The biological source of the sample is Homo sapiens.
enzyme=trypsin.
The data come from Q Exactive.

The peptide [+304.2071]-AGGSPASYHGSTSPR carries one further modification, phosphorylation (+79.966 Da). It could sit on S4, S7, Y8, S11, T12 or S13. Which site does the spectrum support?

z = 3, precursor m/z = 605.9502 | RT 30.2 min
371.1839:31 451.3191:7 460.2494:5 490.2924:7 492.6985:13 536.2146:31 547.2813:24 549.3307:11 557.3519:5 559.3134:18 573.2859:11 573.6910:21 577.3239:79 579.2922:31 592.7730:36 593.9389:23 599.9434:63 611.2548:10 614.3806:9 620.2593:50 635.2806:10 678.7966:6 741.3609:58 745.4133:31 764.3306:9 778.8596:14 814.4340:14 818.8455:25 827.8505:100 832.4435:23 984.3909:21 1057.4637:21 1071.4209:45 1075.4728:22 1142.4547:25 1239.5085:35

The position is Y8, as in [+304.2071]-AGGSPASY[+79.9663]HGSTSPR. With the modification on Y8 there is a fit to y8^2 at 492.6985, b7 at 832.4435 and y8 at 984.3909; with it on S7 there is not. Placement on Y8 fits y7^2 at 371.1839, y5 at 547.2813 and y7 at 741.3609; placement on S11 does not. The fragment evidence, b4 at 577.3239, y11^2 at 620.2593 and y9 at 1071.4209, agrees with Y8 but not with S4.

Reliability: very strong
Fragment matches: 460.25 [y4], 547.28 [y5], 741.36 [y7], 371.18 [y7^2], 984.39 [y8], 492.70 [y8^2], 1071.42 [y9], 536.21 [y9^2], 1142.45 [y10], 1239.51 [y11], 620.26 [y11^2], 490.29 [b3], 577.32 [b4], 745.41 [b6], 832.44 [b7], 1075.47 [b8], 635.28 [b10^2], 678.80 [b11^2], 611.25 [y11-H2O^2], 559.31 [b4-H2O], 814.43 [b7-H2O], 1057.46 [b8-H2O], 549.33 [a4], 573.29 [prec-H3PO4^3], 599.94 [prec-H2O^3]